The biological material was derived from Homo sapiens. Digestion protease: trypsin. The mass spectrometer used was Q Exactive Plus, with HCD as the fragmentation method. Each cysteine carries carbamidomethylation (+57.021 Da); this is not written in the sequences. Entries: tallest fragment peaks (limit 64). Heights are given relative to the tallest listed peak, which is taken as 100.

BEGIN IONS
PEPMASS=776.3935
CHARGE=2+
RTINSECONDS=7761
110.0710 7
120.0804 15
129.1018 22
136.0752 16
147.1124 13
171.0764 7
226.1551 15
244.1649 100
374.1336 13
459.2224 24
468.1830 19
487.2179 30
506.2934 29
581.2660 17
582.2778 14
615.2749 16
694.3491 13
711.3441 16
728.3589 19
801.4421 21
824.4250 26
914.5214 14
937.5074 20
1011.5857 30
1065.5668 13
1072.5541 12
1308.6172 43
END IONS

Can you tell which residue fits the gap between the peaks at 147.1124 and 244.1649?
The difference is 97.0525, which corresponds to proline (P), residue mass 97.0528.

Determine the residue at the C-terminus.
Lysine [K].

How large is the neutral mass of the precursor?
That works out to 1550.772 Da: (m/z − 1.00728) × 2.

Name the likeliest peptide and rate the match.
(-17.03)-QFDIQLLTHNDPK (secure)

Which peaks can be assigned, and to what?
y1 (147.11) | y2 (244.16) | y6 (711.34) | y7 (824.43) | y8 (937.51) | y9 (1065.57) | b3 (374.13) | b4 (487.22) | b5 (615.27) | b6 (728.36) | b11 (1308.62) | y1-H2O (129.10) | y2-H2O (226.16) | a4 (459.22) | internal-THND (468.18) | immonium H (110.07) | immonium F (120.08)